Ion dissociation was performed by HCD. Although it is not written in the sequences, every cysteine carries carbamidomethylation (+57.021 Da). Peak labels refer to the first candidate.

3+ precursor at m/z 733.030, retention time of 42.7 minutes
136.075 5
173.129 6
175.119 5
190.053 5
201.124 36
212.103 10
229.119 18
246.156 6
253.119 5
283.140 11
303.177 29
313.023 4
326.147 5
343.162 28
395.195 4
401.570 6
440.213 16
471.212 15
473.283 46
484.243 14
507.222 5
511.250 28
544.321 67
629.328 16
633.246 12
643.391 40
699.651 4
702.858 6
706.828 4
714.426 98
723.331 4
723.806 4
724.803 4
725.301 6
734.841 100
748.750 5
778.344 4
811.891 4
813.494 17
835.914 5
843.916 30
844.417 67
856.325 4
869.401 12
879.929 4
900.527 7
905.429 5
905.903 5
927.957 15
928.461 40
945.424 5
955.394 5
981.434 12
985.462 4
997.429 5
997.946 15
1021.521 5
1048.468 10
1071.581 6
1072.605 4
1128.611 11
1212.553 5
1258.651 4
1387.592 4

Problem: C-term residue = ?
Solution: Arginine (R)

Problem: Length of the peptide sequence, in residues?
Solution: A total of 24 residues.

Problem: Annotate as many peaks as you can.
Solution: 175.119 y1, 246.156 y2, 303.177 y3, 473.283 y5, 544.321 y6, 643.391 y7, 714.426 y8, 813.494 y9, 900.527 y10, 1071.581 y13, 1128.611 y14, 629.328 y15 2+, 843.916 y19 2+, 927.957 y21 2+, 229.119 b2, 343.162 b3, 440.213 b4, 511.250 b5, 201.124 a2, 212.103 int(NP), 283.140 int(NPA)

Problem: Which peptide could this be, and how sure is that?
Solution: {"DINPAPANM(+15.99)EGGGGSVAVAGLGAR": "very high, 99%"}

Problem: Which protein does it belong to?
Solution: Conserved oligomeric Golgi complex subunit 5 (COG5, Q9UP83), residues 24 to 47.

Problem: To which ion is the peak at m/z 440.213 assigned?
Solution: mz=440.213; ion=b4; description=the first 4 residues (DINP), charge 1+

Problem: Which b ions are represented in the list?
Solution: b2, b3, b4 and b5.

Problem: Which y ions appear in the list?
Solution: y1, y2, y3, y5, y6, y7, y8, y9, y10, y13, y14, y15, y19 and y21.